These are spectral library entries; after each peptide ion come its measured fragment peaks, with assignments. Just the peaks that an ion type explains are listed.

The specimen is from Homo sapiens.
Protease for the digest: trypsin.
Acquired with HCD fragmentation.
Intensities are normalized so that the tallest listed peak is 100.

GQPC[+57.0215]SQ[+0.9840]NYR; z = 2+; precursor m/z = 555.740
136.0764	10	immonium Y
158.0934	8	a_2
169.0618	40	b_2-NH3
175.1198	15	y_1
186.0883	42	b_2
338.1836	12	y_2
452.2277	7	y_3
463.1975	100	y_7++
828.3339	46	y_6
925.3879	100	y_7
Confidence in the match: 90%
Competing matches: GQPC[+57.0215]SQN[+0.9840]YR (5%)